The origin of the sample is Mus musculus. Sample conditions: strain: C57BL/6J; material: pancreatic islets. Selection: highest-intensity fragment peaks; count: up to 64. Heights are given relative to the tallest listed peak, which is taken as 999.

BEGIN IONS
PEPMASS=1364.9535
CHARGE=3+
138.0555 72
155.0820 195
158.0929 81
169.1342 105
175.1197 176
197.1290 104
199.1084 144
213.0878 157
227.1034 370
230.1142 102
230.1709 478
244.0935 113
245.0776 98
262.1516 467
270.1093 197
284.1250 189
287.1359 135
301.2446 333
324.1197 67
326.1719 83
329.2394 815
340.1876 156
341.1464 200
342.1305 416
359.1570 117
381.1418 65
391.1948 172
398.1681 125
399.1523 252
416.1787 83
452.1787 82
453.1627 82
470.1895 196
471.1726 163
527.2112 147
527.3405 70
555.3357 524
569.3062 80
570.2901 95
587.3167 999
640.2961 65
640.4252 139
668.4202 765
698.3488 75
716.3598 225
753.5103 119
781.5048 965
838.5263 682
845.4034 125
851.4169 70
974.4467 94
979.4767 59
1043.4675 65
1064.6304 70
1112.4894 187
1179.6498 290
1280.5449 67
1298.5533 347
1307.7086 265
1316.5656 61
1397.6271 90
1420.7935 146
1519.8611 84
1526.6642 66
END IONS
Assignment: no confident match
Measured neutral mass: 4091.839 Da